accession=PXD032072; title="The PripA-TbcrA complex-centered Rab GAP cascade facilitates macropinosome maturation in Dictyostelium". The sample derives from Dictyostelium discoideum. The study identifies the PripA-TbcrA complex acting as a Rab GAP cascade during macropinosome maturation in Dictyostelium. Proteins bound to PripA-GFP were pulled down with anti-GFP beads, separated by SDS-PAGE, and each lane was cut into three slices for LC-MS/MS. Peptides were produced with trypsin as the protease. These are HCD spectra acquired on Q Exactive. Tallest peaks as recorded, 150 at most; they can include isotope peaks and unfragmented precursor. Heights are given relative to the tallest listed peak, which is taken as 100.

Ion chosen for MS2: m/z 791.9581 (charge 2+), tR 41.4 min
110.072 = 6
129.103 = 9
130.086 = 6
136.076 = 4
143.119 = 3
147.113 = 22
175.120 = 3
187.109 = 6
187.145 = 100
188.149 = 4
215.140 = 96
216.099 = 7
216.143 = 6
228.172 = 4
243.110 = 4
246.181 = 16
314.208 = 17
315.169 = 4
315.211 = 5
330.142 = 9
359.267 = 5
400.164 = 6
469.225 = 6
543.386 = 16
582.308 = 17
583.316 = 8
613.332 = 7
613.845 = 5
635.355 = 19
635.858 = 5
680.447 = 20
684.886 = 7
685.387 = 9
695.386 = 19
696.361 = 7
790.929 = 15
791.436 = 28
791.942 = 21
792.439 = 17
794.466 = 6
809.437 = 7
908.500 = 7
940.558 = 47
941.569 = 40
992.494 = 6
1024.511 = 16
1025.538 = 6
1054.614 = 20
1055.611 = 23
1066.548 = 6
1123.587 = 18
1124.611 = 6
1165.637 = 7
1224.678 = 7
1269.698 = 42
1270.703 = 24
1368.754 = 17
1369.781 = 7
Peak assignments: 147.113 -> y1 +K, 246.181 -> y2 +V, 359.267 -> y3 +L, 543.386 -> y5 +AL, 680.447 -> y6 +H, 940.558 -> y8 +PY, 1054.614 -> y9 +N, 1269.698 -> y11 +SQ, 635.355 -> y11++, 1368.754 -> y12 +V, 684.886 -> y12++, 215.140 -> b2 +TL, 314.208 -> b3 +V, 129.103 -> y1-H2O, 130.086 -> y1-NH3, 228.172 -> y2-H2O, 1165.637 -> y10-NH3, 187.145 -> a2, 187.109 -> internal-VS, 216.099 -> internal-SQ, 243.110 -> internal-QN, 315.169 -> internal-VSQ, 330.142 -> internal-SQN, 582.308 -> internal-PYHAL, 695.386 -> internal-PYHALL, 110.072 -> Imm-H, 136.076 -> Imm-Y, 188.149 -> a2 iso1, 216.143 -> b2 iso1, 315.211 -> b3 iso1, 583.316 -> internal-PYHAL iso1, 635.858 -> y11++ iso1, 685.387 -> y12++ iso1, 941.569 -> y8 iso1, 1055.611 -> y9 iso1, 1270.703 -> y11 iso1
Match: TLVSQNPYHALLVK
Confidence: very high
PTMs: none | Chemical formula: C73H119N19O20 | Error: +8.7 ppm | Share of listed intensity explained: 76% | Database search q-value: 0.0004 | Organism: Dictyostelium discoideum